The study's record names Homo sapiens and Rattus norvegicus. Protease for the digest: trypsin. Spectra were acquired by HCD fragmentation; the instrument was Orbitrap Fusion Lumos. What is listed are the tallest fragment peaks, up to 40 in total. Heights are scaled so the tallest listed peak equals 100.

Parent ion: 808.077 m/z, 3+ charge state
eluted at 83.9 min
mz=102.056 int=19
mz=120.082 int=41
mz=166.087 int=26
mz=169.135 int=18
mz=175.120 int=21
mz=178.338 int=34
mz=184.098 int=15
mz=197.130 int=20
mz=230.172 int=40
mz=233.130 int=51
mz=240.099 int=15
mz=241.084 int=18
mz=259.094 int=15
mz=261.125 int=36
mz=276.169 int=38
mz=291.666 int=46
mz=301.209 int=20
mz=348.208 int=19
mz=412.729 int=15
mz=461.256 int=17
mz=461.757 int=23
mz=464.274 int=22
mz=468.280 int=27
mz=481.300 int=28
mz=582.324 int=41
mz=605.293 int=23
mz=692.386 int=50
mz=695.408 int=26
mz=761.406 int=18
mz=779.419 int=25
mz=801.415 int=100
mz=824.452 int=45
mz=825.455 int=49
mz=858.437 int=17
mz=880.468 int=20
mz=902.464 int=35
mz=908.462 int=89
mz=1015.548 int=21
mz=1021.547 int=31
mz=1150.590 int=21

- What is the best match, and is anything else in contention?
  [TMT6plex]-AYK[Succinyl]SELEEQLTPVAEETR (0.90)

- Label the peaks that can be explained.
  immonium E: 102.056
int PV-CO: 169.135
y1: 175.120
int PV: 197.130
intact tag: 230.172
int EE-H2O: 241.084
int EE: 259.094
y2: 276.169
b1: 301.209
b2: 464.274
y5: 605.293
b3: 692.386
b4-H2O: 761.406
b4: 779.419
y7: 801.415
a5: 880.468
y8: 902.464
b5: 908.462
y9: 1015.548
b6: 1021.547
b7: 1150.590

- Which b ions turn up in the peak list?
  b1, b2, b3, b4, b5, b6 and b7.

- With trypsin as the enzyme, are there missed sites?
  It has none.

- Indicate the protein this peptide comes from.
  Apolipoprotein E (APOE, P02649, Homo sapiens), residues 91 to 108.

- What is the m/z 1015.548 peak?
  That peak, m/z 1015.548, is y9: the last 9 residues (LTPVAEETR), charge 1+.